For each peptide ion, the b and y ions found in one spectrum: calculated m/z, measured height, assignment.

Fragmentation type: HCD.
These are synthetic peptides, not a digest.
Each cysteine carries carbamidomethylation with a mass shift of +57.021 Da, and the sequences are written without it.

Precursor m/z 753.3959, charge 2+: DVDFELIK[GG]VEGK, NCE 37
147.113 -- 9 y1
204.134 -- 41 y2
215.103 -- 81 b2
330.130 -- 100 b3
333.177 -- 36 y3
432.245 -- 56 y4
477.198 -- 10 b4
606.241 -- 17 b5
674.383 -- 83 y5
719.325 -- 10 b6
787.467 -- 55 y6
900.551 -- 56 y7
1029.594 -- 34 y8
1176.662 -- 16 y9
1291.689 -- 14 y10

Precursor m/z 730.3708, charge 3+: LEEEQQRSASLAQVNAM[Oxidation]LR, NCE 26
175.119 -- 6 y1
243.134 -- 38 b2
288.203 -- 5 y2
310.663 -- 2 y5^2
360.197 -- 2 y6^2
372.177 -- 10 b3
424.226 -- 10 y7^2
435.238 -- 7 y3
457.222 -- 4 b7^2
459.745 -- 8 y8^2
500.738 -- 2 b8^2
501.219 -- 6 b4
506.276 -- 19 y4
516.287 -- 4 y9^2
536.257 -- 10 b9^2
579.773 -- 39 b10^2
620.318 -- 100 y5
629.278 -- 2 b5
636.315 -- 16 b11^2
671.833 -- 26 b12^2
716.888 -- 7 y13^2
719.387 -- 79 y6
735.863 -- 39 b13^2
780.917 -- 11 y14^2
785.397 -- 14 b14^2
842.418 -- 1 b15^2
844.947 -- 13 y15^2
847.445 -- 75 y7
877.937 -- 4 b16^2
909.468 -- 14 y16^2
913.437 -- 5 b7
918.483 -- 47 y8
951.455 -- 5 b17^2
973.989 -- 51 y17^2
1000.469 -- 2 b8
1031.567 -- 6 y9
1038.511 -- 9 y18^2
1071.506 -- 13 b9
1118.599 -- 7 y10
1158.539 -- 21 b10
1271.623 -- 11 b11
1342.660 -- 15 b12
1470.718 -- 2 b13

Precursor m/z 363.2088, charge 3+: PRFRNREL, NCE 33
127.584 -- 8 b2^2
132.102 -- 41 y1
201.118 -- 4 b3^2
254.161 -- 96 b2
279.169 -- 37 b4^2
336.190 -- 80 b5^2
344.198 -- 20 y5^2
401.230 -- 16 b3
414.241 -- 27 b6^2
417.246 -- 25 y3
417.733 -- 100 y6^2
478.762 -- 73 b7^2
531.289 -- 78 y4
671.374 -- 41 b5
956.517 -- 12 b7

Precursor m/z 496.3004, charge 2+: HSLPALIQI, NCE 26
132.102 -- 7 y1
225.098 -- 3 b2
260.160 -- 25 y2
310.182 -- 7 b6^2
338.182 -- 8 b3
366.724 -- 10 b7^2
373.245 -- 3 y3
506.272 -- 18 b5
619.356 -- 100 b6
732.440 -- 46 b7
860.499 -- 11 b8

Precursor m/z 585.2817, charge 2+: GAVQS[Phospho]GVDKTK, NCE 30
147.113 -- 29 y1
228.134 -- 88 b3
248.160 -- 45 y2
376.255 -- 42 y3
471.718 -- 19 y8^2
491.282 -- 27 y4
521.252 -- 100 y9^2
556.771 -- 22 y10^2
647.372 -- 55 y6
794.308 -- 20 b8
814.371 -- 76 y7
942.429 -- 27 y8

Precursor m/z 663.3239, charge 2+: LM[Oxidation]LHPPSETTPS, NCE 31
203.103 -- 100 y2
261.127 -- 2 b2
304.150 -- 5 y3
461.229 -- 2 b8^2
511.270 -- 10 b4
511.752 -- 2 b9^2
562.276 -- 1 b10^2
792.407 -- 1 b7
815.378 -- 2 y8
921.450 -- 5 b8
1022.498 -- 6 b9
1123.545 -- 18 b10

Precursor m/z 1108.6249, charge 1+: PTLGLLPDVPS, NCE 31
199.108 -- 12 b2
203.103 -- 32 y2
302.171 -- 5 y3
312.192 -- 15 b3
369.213 -- 37 b4
482.297 -- 100 b5
514.251 -- 33 y5
595.381 -- 80 b6
627.335 -- 12 y6
807.461 -- 18 b8
906.529 -- 22 b9

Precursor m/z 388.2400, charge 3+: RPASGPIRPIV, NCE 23
118.086 -- 21 y1
235.130 -- 3 b5^2
254.161 -- 4 b2
283.656 -- 6 b6^2
325.198 -- 7 b3
328.223 -- 3 y3
347.734 -- 35 y6^2
376.245 -- 2 y7^2
412.230 -- 10 b4
418.248 -- 22 b8^2
466.775 -- 8 b9^2
469.252 -- 52 b5
484.324 -- 20 y4
523.317 -- 100 b10^2
597.408 -- 25 y5
694.461 -- 17 y6
751.482 -- 5 y7

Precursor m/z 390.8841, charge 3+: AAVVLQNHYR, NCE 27
143.081 -- 31 b2
175.119 -- 7 y1
242.150 -- 15 b3
295.146 -- 2 y4^2
338.182 -- 13 y2
341.218 -- 4 b4
359.175 -- 14 y5^2
415.717 -- 100 y6^2
465.251 -- 84 y7^2
475.241 -- 12 y3
514.785 -- 33 y8^2
550.304 -- 9 y9^2
589.284 -- 40 y4
717.343 -- 55 y5
830.427 -- 57 y6
929.495 -- 10 y7

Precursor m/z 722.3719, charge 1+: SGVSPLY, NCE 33
145.061 -- 2 b2
182.081 -- 4 y1
244.129 -- 17 b3
295.165 -- 23 y2
331.161 -- 19 b4
392.218 -- 100 y3
428.214 -- 12 b5
479.250 -- 27 y4
541.298 -- 10 b6